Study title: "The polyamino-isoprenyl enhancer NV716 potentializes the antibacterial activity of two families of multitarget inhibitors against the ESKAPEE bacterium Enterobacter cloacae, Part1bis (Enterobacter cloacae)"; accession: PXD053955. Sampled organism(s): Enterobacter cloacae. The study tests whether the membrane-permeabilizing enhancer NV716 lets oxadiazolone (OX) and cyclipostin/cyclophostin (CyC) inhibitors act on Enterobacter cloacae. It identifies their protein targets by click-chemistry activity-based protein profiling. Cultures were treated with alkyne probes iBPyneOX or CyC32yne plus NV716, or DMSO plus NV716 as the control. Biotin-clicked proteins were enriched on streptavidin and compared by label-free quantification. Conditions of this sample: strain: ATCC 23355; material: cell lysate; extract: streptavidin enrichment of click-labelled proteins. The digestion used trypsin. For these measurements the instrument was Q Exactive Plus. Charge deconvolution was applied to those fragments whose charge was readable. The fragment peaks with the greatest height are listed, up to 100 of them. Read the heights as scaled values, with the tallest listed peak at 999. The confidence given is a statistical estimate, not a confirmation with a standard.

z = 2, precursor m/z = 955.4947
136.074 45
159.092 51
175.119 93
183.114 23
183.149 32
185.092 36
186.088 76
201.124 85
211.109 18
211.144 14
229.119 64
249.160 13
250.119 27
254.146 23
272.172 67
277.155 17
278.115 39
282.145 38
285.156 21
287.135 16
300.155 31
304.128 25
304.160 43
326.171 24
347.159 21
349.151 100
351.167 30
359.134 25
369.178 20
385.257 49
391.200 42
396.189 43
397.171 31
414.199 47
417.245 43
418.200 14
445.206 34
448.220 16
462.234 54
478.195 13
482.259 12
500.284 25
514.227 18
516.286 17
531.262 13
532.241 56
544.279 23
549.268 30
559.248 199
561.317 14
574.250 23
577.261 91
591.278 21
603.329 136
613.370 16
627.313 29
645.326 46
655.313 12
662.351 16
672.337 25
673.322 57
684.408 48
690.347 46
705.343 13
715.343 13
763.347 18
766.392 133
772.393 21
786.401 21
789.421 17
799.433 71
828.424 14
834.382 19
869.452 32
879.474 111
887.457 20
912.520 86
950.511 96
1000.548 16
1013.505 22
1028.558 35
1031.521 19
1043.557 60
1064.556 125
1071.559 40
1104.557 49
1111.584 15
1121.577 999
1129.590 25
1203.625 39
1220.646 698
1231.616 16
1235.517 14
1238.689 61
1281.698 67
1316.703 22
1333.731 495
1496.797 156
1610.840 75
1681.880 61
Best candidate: EVANYLVGNALYWIER
Probability: 99%
Mods: none
Formula: C89H132N22O25
Monoisotopic mass: 1908.9734 Da
Mass error: +0.8 ppm
Explained intensity: 77%
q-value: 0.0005
Residues the ladder does not order: E1-V2
Peak assignments: y1 = 175.119, y2 = 304.160, y3 = 417.245, y4 = 603.329, y5 = 766.392, y6 = 879.474, y7 = 950.511, y8 = 1064.556, y9 = 1121.577, y10 = 1220.646, y11 = 1333.731, y12 = 1496.797, y13 = 1610.840, y14 = 1681.880, b2 = 229.119, b3 = 300.155, b4 = 414.199, b5 = 577.261, b6 = 690.347, b7 = 789.421, b10 = 1031.521, y2-NH3 = 287.135, y9-NH3 = 1104.557, y10-NH3 = 1203.625, y11-NH3 = 1316.703, b2-H2O = 211.109, b3-H2O = 282.145, b4-H2O = 396.189, b4-NH3 = 397.171, b5-H2O = 559.248, b6-H2O = 672.337, b6-NH3 = 673.322, b7-NH3 = 772.393, b8-H2O = 828.424, b10-H2O = 1013.505, a2 = 201.124, a5 = 549.268, a6 = 662.351, internal AN = 186.088, internal YL-CO = 249.160, internal NY-CO = 250.119, internal YL = 277.155, internal NY = 278.115, internal VAN = 285.156, internal ANY = 349.151, internal NYL = 391.200, internal VANY = 448.220, internal ANYL = 462.234, immonium Y = 136.074, immonium W = 159.092